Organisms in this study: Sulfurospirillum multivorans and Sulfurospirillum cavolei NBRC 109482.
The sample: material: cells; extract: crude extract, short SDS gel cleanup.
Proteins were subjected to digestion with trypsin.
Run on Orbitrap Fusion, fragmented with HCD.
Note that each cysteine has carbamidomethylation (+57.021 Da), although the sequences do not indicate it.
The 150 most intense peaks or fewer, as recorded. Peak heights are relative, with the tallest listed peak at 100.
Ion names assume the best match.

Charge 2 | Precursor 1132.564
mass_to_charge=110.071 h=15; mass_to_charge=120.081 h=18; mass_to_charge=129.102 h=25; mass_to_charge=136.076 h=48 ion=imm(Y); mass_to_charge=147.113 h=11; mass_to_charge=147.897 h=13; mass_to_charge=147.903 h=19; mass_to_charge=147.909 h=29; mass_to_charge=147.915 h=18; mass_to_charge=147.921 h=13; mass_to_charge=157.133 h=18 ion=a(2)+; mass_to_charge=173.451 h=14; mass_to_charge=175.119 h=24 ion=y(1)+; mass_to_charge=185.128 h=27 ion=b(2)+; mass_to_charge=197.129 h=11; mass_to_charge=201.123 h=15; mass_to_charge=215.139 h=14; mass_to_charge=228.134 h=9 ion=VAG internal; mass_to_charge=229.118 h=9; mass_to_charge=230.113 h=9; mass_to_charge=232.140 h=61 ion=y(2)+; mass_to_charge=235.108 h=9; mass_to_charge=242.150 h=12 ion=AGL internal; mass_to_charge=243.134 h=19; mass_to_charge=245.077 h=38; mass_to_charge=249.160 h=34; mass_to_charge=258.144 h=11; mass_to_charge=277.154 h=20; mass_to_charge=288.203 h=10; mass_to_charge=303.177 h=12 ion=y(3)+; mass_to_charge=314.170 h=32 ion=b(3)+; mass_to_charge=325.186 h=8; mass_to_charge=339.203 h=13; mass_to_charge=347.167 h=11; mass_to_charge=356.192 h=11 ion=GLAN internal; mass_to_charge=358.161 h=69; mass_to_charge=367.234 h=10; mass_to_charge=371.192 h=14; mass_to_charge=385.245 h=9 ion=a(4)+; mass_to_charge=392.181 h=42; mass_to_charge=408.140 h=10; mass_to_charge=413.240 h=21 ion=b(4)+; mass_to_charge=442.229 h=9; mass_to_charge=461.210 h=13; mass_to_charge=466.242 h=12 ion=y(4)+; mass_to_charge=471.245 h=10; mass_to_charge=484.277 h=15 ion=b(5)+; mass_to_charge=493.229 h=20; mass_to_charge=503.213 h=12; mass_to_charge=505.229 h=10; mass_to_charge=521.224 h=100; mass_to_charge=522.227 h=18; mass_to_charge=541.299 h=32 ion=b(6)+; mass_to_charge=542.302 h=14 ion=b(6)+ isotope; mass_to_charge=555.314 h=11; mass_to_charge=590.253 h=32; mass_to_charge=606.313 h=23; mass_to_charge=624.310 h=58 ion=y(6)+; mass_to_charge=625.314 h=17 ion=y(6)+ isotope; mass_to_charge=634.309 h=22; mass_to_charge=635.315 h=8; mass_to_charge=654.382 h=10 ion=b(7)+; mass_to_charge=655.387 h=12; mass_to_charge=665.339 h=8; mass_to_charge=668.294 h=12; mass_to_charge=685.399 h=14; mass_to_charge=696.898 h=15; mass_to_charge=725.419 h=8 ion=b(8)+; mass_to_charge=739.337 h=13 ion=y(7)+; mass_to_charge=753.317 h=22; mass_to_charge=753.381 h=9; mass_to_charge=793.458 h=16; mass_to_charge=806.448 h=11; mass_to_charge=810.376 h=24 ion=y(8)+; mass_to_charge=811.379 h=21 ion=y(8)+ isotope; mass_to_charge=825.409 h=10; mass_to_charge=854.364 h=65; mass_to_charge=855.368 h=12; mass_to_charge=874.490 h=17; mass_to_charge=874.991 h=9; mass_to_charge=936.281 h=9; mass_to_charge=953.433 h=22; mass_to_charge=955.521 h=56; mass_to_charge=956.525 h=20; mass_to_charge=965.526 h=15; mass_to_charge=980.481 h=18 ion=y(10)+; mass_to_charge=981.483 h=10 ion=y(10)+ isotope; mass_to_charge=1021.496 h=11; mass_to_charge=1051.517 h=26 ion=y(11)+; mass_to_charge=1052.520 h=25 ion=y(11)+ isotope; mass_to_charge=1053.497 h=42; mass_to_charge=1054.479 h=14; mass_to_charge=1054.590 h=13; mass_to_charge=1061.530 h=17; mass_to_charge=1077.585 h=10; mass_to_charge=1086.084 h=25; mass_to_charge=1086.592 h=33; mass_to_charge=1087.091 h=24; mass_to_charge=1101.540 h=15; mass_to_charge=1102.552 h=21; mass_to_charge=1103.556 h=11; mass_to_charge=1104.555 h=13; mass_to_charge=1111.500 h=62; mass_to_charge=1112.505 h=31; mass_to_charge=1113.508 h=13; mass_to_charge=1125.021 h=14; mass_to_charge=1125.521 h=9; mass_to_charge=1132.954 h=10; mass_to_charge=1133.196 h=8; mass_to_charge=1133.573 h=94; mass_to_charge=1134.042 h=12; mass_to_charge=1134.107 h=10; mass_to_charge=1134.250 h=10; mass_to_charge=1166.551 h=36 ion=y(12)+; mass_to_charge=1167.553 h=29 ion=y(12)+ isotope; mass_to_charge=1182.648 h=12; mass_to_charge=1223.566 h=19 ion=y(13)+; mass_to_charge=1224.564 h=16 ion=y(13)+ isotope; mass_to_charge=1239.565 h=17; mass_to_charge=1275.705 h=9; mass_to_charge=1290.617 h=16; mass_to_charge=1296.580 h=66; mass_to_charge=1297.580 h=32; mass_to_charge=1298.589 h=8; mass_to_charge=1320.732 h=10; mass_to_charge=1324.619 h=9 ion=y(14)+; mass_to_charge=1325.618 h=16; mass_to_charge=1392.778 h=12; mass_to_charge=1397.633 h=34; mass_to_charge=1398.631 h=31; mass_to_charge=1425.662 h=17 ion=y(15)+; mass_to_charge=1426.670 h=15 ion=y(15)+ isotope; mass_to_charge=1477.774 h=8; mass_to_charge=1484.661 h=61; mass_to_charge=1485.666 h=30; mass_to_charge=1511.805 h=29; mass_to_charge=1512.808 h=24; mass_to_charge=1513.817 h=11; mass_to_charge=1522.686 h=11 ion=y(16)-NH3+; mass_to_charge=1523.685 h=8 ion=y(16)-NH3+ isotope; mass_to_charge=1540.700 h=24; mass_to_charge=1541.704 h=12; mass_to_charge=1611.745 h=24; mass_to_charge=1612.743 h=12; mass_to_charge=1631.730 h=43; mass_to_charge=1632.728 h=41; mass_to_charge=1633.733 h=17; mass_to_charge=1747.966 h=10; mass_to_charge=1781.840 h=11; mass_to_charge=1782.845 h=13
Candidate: AIEVAGLANTTGDAGIADGTYAGR (99%)
Mods: none
Calculated monoisotopic mass: 2263.1081 Da
Cleavages seen: 20 of 23
Protein: Flagellin (SMUL_3194, A0AA86AP01)
Species: Sulfurospirillum multivorans
Measured neutral mass: 2263.113 Da
Residues whose order the peaks leave open: A1-I2, G15-I16, G19-T20